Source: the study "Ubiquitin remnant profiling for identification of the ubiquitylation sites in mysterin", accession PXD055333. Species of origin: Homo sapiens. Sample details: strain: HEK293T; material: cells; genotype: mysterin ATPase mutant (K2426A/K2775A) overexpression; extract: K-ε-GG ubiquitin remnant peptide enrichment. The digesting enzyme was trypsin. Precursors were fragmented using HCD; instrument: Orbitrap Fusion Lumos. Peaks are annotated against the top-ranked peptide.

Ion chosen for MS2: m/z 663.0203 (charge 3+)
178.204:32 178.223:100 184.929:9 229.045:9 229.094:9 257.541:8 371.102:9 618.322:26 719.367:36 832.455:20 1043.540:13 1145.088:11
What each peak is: b_2+ = 229.094, y_6+ = 618.322, y_7+ = 719.367, y_8+ = 832.455
Top candidate: NNELK[+114.0429]DTLILTTGDIGR, 90%
Explained intensity: 32%
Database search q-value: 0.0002
Source protein: Serine/threonine-protein kinase ATR (ATR, Q13535)
Location: 862-878
Precursor neutral mass: 1986.039 Da